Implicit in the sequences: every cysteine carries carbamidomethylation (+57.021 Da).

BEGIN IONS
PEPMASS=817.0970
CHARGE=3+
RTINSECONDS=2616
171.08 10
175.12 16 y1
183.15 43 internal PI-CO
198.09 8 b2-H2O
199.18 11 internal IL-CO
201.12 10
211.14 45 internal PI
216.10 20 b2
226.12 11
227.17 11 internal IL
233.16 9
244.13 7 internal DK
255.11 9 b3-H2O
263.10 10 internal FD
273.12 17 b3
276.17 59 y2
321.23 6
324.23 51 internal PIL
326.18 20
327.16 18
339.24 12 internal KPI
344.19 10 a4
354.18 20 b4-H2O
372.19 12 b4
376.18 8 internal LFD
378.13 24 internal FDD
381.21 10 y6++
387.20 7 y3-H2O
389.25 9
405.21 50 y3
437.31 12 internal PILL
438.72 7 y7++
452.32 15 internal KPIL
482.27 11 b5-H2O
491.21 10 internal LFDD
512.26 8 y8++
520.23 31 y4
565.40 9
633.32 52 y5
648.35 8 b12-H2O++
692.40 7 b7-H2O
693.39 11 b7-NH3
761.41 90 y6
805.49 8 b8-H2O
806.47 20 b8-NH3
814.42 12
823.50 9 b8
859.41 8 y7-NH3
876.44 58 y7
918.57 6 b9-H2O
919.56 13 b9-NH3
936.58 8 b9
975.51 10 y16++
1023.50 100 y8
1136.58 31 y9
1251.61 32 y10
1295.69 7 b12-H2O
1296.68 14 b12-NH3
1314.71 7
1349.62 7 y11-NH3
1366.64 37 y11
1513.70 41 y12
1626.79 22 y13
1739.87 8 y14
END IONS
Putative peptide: QSGVKPILLFDDIFDKLDETR [very strong, 99%]
PTMs: none; Monoisotopic mass: 2448.2900 Da; Cleavages seen: 18 of 20; Protein: DNA replication and repair protein RecF (recF, A5FNH5); Residues: 297-317; Neutral mass: 2448.269 Da; Residues whose order the peaks leave open: Q1-S2, P6-I7

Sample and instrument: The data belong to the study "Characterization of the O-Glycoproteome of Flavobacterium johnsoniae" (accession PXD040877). This one is from Flavobacterium johnsoniae UW101. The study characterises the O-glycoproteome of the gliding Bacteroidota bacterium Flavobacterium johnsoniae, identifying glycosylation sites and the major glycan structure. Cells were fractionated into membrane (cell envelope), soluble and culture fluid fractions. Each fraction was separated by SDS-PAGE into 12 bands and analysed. Sample details: strain: UW101; material: soluble fraction; extract: SDS-PAGE gel bands, trypsin digest. Enzymatic digestion was performed using trypsin. Spectra from Orbitrap Fusion Lumos.